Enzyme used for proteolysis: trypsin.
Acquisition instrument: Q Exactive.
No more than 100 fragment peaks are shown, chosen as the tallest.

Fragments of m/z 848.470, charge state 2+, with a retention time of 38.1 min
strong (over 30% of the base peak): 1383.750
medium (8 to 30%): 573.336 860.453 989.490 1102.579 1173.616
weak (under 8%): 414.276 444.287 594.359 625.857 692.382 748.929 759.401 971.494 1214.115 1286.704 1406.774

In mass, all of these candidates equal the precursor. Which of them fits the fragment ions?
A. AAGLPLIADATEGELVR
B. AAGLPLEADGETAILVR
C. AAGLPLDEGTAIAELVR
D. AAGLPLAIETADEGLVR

D (AAGLPLAIETADEGLVR).

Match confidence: near certain, 99%
Explained peaks: 444.287 y(4), 573.336 y(5), 759.401 y(7), 860.453 y(8), 989.490 y(9), 1102.579 y(10), 1173.616 y(11), 1286.704 y(12), 1383.750 y(13), 692.382 y(13)++, 748.929 y(14)++, 594.359 b(7), 971.494 y(9)-H2O